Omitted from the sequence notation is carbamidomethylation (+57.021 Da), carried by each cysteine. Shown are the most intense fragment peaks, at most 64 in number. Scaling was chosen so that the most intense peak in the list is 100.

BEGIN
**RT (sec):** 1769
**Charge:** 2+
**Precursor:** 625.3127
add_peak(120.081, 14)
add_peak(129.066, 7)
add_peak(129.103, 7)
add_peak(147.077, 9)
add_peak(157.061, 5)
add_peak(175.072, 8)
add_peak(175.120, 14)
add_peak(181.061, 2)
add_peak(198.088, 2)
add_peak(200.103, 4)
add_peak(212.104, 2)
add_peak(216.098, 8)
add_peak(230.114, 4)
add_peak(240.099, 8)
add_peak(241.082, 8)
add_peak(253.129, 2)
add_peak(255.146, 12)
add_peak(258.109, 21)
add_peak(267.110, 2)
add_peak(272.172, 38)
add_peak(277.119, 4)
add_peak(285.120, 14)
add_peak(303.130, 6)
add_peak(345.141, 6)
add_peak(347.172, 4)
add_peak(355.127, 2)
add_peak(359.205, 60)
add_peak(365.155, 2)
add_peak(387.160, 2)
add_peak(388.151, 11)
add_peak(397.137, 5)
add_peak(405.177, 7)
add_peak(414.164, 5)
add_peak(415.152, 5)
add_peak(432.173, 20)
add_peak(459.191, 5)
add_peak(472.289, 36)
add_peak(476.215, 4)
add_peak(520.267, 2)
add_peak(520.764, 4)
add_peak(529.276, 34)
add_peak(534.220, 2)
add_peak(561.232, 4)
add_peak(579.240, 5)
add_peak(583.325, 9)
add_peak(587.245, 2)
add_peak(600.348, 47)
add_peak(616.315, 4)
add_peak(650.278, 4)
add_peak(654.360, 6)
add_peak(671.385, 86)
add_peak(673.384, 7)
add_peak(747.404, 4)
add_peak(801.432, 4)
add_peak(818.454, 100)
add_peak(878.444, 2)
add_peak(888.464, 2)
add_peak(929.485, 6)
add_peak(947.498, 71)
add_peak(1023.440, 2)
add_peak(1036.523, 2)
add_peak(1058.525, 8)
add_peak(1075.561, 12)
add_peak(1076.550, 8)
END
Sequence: SSQEFAQLSPR (confidence 99%)
Mods: none; Calculated monoisotopic mass: 1248.6099 Da; Matched intensity: 87%
Annotated peaks:
F immonium 120.081
a2 147.077
b2-18 157.061
b2 175.072
y1 175.120
int. SQ-18 198.088
int. AQ 200.103
int. SQ 216.098
int. QE-28 230.114
int. QE-18 240.099
y2-17 255.146
int. QE 258.109
y2 272.172
int. EF 277.119
b3-18 285.120
b3 303.130
int. SQE 345.141
int. FAQ 347.172
y3 359.205
int. QEF 405.177
b4-18 414.164
b4 432.173
y4 472.289
int. QEFA 476.215
y9-18^2+ 529.276
b5-18 561.232
b5 579.240
y5-17 583.325
y5 600.348
b6 650.278
y6-17 654.360
y6 671.385
y7-17 801.432
y7 818.454
y8-18 929.485
y8 947.498
y9-17 1058.525
y9 1075.561

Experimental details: Taxon: Homo sapiens. Note that fragmentation was by HCD.